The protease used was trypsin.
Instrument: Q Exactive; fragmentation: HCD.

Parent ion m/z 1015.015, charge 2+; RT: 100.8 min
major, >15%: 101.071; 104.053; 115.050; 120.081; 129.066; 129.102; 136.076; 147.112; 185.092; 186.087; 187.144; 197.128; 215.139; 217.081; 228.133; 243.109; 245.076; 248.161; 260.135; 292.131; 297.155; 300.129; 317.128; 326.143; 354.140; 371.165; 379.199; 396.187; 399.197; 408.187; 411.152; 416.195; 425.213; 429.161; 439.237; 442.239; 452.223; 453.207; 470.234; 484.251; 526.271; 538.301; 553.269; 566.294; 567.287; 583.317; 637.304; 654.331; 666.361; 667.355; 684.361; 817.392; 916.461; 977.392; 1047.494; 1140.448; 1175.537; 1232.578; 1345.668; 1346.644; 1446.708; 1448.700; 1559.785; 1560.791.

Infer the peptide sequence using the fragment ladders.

The precursor ion (m/z 1015.015, charge 2+) has a neutral mass of 2028.015 Da.

y series read C-terminus first; origin at water plus a proton (19.018):
y1 147.112: +128.094 = K
y2 248.161: +101.049 = T
y3 379.199: +131.038 = M
y4 526.271: +147.072 = F
y5 654.331: +128.060 = Q
y6 817.392: +163.061 = Y
y7 916.461: +99.069 = V
y8 1047.494: +131.033 = M
y9 1175.537: +128.043 = Q
y? 1446.708: +271.171 = residues left unassigned
y? 1559.785: +113.077 = L/I
Delta (MH+ - last y): 469.24 = residues left unassigned

b series, reading in from the N-terminus, initial value a proton (1.007):
b? 129.066: +128.059 = possibly Q, or A + G
b? 186.087: +57.021 = G
b? 243.109: +57.022 = G
b? 371.165: +128.056 = Q
b? 470.234: +99.069 = V
b? 583.317: +113.083 = L/I
b? 684.361: +101.044 = T

Between the cleavages of b 684.361 and y 1175.537, by the precursor mass: 170.13 = residues left unassigned

Together the steps give <gap 128.059>GGQVLT<gap 170.13>QMVYQFMTK, with each open stretch written as its mass. L = Leu or Ile.

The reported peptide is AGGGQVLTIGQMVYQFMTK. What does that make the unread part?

AG accounts for the 128.059 gap (calc. 128.059).
IG accounts for the 170.13 gap (calc. 170.106).
Peptide mass: 2028.017 Da (calculated).

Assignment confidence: 0.99
What each peak is: {"y1": 147.112, "y2": 248.161, "y3": 379.199, "y4": 526.271, "y5": 654.331, "y6": 817.392, "y7": 916.461, "y8": 1047.494, "y9": 1175.537, "y10": 1232.578, "y11": 1345.668, "y12": 1446.708, "y13": 1559.785, "b2": 129.066, "b3": 186.087, "b4": 243.109, "b5": 371.165, "b6": 470.234, "b7": 583.317, "b8": 684.361, "y1-H2O": 129.102, "y5-NH3": 637.304, "b5-NH3": 354.140, "b6-H2O": 452.223, "b6-NH3": 453.207, "b7-NH3": 566.294, "b8-H2O": 666.361, "a2": 101.071, "a6": 442.239, "int GG": 115.050, "int LT-CO": 187.144, "int LT-H2O": 197.128, "int LT": 215.139, "int QV": 228.133, "int YQ": 292.131, "int GGGQ": 300.129, "int GQM": 317.128, "int GQMV": 416.195, "imm M": 104.053, "imm F": 120.081, "imm Y": 136.076, "y13 isotope": 1560.791}